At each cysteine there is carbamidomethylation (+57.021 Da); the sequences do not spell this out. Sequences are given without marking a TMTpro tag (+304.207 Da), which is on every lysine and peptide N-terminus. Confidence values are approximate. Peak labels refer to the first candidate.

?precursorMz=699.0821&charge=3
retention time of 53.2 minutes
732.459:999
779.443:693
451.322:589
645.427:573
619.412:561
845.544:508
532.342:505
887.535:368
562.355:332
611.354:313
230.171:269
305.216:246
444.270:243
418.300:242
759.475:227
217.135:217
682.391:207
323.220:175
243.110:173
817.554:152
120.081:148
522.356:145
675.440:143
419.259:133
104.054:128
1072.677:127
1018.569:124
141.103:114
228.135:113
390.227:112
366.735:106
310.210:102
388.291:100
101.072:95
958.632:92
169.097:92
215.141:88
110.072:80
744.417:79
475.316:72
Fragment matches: 451.322 -> y_1, 611.354 -> y_2, 682.391 -> y_3, 779.443 -> y_4, 390.227 -> y_4²⁺, 418.300 -> b_1, 562.355 -> b_3, 675.440 -> b_4, 732.459 -> b_5, 845.544 -> b_6, 958.632 -> b_7, 1072.677 -> b_8, 817.554 -> a_6, 141.103 -> int PA-CO, 169.097 -> int PA, 228.135 -> int IN, 120.081 -> Imm-F, 305.216 -> intact tag
Suggested sequence: IGSIGIINPFPACK (99%)
Chemical formula: C84[13C]14H161N19[15N]4O24S
Calculated mass: 2094.2157 Da
Cleavages seen: 11 of 13
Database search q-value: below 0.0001
Species: Mus musculus

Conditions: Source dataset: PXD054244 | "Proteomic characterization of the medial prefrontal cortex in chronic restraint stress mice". The sample derives from Mus musculus. Recorded for this sample: material: medial prefrontal cortex. Proteins were proteolysed with trypsin. MS used: Orbitrap Fusion Lumos.